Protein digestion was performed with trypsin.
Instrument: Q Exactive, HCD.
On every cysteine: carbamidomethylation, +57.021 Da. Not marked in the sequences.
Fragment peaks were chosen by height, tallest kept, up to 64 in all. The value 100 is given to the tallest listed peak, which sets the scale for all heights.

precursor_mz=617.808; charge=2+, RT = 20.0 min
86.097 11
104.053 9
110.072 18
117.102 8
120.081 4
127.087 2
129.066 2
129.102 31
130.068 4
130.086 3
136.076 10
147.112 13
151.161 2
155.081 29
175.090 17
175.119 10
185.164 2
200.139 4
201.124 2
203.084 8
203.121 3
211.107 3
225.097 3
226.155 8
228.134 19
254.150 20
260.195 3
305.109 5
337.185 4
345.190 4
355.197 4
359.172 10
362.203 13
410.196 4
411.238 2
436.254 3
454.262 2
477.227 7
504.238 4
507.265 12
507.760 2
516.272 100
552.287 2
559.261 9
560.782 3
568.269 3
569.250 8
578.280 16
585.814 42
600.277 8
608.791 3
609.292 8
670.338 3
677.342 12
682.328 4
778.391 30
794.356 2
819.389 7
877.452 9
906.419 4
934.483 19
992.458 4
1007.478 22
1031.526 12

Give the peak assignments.
y1 +R at 175.119, y4 +FSC at 569.250, y5 +L at 682.328, y6 +H at 819.389, y6(2+) at 410.196, y7 +S at 906.419, y8 +T at 1007.478, y8(2+) at 504.238, y9(2+) +Q at 568.269, b2 +VQ at 228.134, y9-H2O(2+) at 559.261, b2-NH3 at 211.107, a2 at 200.139, precursor-H2O(2+) at 608.791, precursor-NH3(2+) at 609.292, immonium L/I at 86.097, immonium H at 110.072, immonium F at 120.081

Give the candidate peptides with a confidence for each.
VQTSHLFSCR, highly likely, 90%

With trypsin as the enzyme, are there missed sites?
The peptide contains none.

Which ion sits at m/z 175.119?
m/z 175.119: y1, the last residue (R), charge 1+.